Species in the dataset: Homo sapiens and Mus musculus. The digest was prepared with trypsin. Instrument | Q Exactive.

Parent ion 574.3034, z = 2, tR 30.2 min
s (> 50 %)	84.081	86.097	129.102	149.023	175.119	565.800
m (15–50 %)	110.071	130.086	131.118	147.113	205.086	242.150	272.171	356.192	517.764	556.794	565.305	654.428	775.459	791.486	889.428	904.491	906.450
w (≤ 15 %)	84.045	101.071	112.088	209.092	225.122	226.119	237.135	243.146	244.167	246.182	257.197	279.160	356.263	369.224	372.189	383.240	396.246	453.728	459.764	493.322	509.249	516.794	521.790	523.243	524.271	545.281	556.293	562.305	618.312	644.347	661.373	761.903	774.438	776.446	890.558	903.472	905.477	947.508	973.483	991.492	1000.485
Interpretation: IQNMVSSGRR
Probability correct: 99%
Theoretical neutral mass: 1146.5928 Da
Precursor mass error: -0.5 ppm
Share of listed intensity explained: 37%
Bonds covered: 6 of 9
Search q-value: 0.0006
Residues the ladder does not order: S6-R9
Fragment assignments: 175.119 y1; 562.305 y5; 661.373 y6; 906.450 y8; 453.728 y8²⁺; 517.764 y9²⁺; 242.150 b2; 356.192 b3; 973.483 b9; 545.281 y5-NH3; 644.347 y6-NH3; 889.428 y8-NH3; 509.249 y9-NH3²⁺; 225.122 b2-NH3; 565.305 parent-H2O²⁺; 565.800 parent-NH3²⁺; 84.045 immonium Q-NH3; 86.097 immonium L/I; 101.071 immonium Q; 112.088 immonium R-NH3
Probably mixed in: KKVHPAVVIR/2 at m/z 573.88, with 257.197 b2; 356.263 b3; 493.322 b4; 654.428 y6; 791.486 y7; 890.558 y8